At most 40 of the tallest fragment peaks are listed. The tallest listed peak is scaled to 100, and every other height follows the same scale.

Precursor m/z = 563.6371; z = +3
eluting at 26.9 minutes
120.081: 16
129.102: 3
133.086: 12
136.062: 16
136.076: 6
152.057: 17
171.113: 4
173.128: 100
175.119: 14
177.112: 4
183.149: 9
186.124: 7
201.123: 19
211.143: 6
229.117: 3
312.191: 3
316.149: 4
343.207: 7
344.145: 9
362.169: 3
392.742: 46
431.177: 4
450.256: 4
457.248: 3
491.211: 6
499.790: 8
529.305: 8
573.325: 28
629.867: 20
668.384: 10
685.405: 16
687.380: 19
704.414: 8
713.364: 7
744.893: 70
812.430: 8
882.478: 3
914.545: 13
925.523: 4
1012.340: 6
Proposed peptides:
- SIDDLFVDVPVSARR (high)
PTMs: none; Matched intensity: 74%; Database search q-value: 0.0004; From protein: Probable glycine dehydrogenase (decarboxylating) subunit 1 (gcvPA, B8H4V4); Location: 22-36; Observed mass: 1687.889 Da; Residues whose order the peaks leave open: S1-I2, P10-R14
Marked peaks:
120.081: 16 = imm. F
129.102: 3 = ?
133.086: 12 = ?
136.062: 16 = ?
136.076: 6 = ?
152.057: 17 = ?
171.113: 4 = ?
173.128: 100 = a2
175.119: 14 = y1
177.112: 4 = ?
183.149: 9 = ?
186.124: 7 = ?
201.123: 19 = b2
211.143: 6 = ?
229.117: 3 = int(ID)
312.191: 3 = ?
316.149: 4 = b3
343.207: 7 = y6++
344.145: 9 = int(IDD)
362.169: 3 = int(FVD)
392.742: 46 = y7++
431.177: 4 = b4
450.256: 4 = y8++
457.248: 3 = ?
491.211: 6 = int(DDLF)
499.790: 8 = y9++
529.305: 8 = ?
573.325: 28 = y10++
629.867: 20 = y11++
668.384: 10 = y6-NH3
685.405: 16 = y6
687.380: 19 = y12++
704.414: 8 = ?
713.364: 7 = ?
744.893: 70 = y13++
812.430: 8 = ?
882.478: 3 = y8-NH3
914.545: 13 = ?
925.523: 4 = ?
1012.340: 6 = ?

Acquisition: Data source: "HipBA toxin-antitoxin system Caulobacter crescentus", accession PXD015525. Taxon: Caulobacter vibrioides NA1000. Sample conditions: strain: NA1000; material: cells; genotype: wild type; time: exponential phase; medium: PYE; extract: SCX fraction, IMAC phosphopeptide enrichment. Enzymatic digestion was performed using trypsin. Note that the data were acquired on Q Exactive with HCD fragmentation.